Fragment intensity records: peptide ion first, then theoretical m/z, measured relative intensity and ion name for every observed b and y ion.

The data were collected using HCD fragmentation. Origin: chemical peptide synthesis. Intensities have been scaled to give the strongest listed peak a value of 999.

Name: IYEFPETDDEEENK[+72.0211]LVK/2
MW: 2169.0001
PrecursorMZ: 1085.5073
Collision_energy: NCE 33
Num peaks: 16
147.113 211 y1+
246.181 112 y2+
277.155 999 b2+
359.265 68 y3+
406.197 757 b3+
559.381 98 y4+
673.424 142 y5+
802.467 101 y6+
809.378 172 y13++
931.509 71 y7+
1060.552 82 y8+
1175.579 83 y9+
1290.606 98 y10+
1391.654 133 y11+
1520.696 84 y12+
1617.749 282 y13+

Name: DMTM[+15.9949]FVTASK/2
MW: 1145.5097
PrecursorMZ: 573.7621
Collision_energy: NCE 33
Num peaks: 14
147.113 419 y1+
234.145 695 y2+
247.075 380 b2+
305.182 294 y3+
348.122 150 b3+
400.205 61 y7++
406.230 852 y4+
450.728 152 y8++
495.158 55 b4+
505.298 466 y5+
516.249 70 y9++
652.366 999 y6+
799.402 345 y7+
900.450 522 y8+

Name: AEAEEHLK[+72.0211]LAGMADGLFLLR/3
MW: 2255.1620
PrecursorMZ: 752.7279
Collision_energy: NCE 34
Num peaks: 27
175.119 428 y1+
201.087 353 b2+
272.124 144 b3+
288.203 149 y2+
401.287 112 y3+
490.738 193 b8++
547.280 126 b9++
548.355 496 y4+
611.309 95 b11++
661.440 137 y5+
667.268 164 b6+
718.461 976 y6+
780.352 234 b7+
798.372 56 b15++
833.488 887 y7+
904.525 999 y8+
980.468 654 b8+
1028.548 88 y18++
1035.566 162 y9+
1092.587 726 y10+
1093.552 531 b9+
1163.624 262 y11+
1164.589 282 b10+
1221.611 386 b11+
1276.708 193 y12+
1352.651 55 b12+
1476.824 51 y13+

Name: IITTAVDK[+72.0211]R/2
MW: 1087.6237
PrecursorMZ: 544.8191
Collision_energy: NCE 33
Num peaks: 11
175.119 85 y1+
227.175 460 b2+
328.223 26 b3+
375.235 361 y2+
381.211 17 y6++
490.262 93 y3+
589.330 150 y4+
660.367 232 y5+
761.415 268 y6+
862.463 999 y7+
975.547 73 y8+

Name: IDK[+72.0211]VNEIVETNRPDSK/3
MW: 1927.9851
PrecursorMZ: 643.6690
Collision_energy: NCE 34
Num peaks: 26
147.113 228 y1+
229.118 665 b2+
234.145 589 y2+
409.212 61 y7++
429.234 692 b3+
446.225 113 y4+
473.733 55 y8++
523.267 130 y9++
528.303 44 b4+
579.809 108 y10++
602.326 47 y5+
642.346 79 b5+
701.352 388 y12++
716.369 145 y6+
742.391 28 b12++
750.886 307 y13++
771.388 180 b6+
817.416 674 y7+
850.944 190 y14++
908.458 325 y15++
946.459 882 y8+
1045.527 999 y9+
1158.611 324 y10+
1287.654 145 y11+
1401.697 300 y12+
1500.765 100 y13+

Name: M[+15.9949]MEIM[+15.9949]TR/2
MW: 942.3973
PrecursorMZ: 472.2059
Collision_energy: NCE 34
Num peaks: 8
175.119 999 y1+
276.167 160 y2+
279.083 228 b2+
408.126 213 b3+
423.202 150 y3+
536.286 404 y4+
665.329 828 y5+
796.369 213 y6+